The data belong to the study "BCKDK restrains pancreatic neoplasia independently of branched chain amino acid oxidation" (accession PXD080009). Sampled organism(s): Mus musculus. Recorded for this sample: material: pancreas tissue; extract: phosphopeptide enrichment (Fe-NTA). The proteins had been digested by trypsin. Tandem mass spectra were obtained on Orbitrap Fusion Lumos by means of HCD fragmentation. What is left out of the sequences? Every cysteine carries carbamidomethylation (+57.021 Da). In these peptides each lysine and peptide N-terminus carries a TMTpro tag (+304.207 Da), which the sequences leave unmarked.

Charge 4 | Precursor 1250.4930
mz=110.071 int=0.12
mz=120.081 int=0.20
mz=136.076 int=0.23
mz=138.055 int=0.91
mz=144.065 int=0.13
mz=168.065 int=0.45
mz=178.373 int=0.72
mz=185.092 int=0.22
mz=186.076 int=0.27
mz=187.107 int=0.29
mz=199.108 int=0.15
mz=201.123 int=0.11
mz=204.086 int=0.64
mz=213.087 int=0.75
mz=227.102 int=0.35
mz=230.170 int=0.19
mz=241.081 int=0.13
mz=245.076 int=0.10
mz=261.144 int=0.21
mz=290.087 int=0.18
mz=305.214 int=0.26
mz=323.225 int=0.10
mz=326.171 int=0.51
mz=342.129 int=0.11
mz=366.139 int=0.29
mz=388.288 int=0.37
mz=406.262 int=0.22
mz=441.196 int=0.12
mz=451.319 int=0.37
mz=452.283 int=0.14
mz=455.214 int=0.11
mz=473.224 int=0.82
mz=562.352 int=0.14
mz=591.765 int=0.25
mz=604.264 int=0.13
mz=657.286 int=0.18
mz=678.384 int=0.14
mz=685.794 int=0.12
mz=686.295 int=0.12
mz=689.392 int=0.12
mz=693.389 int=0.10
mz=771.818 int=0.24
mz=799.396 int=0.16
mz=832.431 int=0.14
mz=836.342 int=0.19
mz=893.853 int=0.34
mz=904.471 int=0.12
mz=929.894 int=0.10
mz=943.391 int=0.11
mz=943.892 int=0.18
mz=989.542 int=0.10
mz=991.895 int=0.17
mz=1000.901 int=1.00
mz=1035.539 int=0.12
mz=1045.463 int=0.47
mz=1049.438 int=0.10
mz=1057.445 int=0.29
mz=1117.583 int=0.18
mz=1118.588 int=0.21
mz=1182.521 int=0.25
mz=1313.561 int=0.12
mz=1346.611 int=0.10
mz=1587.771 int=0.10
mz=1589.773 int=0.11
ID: FSEMMDHMGGDEDVDLPEVDGADDDS[Phospho]QDS[Phospho]DDEKMPDLE
Confidence: 90%
Competing matches: none close
Modifications: phosphorylation on S26 and phosphorylation on S29; Calculated monoisotopic mass: 4997.9447 Da; Precursor mass error: -0.4 ppm; Share of listed intensity explained: 43%; Bonds covered: 15 of 37; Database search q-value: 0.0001; Neutral mass: 4997.943 Da
Annotation:
1000.90  b15++
473.22  y4+
326.17  int DLP
1045.46  b6+
893.85  b13++
1057.45  b16++
305.21  tag ion
591.77  b7++
1182.52  b7+
771.82  b11++
261.14  y2+
120.08  Imm-F
836.34  b12++
943.89  b14++ 13C
657.29  b8++
991.90  b15-H2O++
799.40  b4+
452.28  b1+
604.26  y5+
441.20  int PEVD
1313.56  b8+
110.07  Imm-H
686.30  b9++ 13C
685.79  b9++
943.39  b14++
455.21  y4-H2O+
693.39  int EKM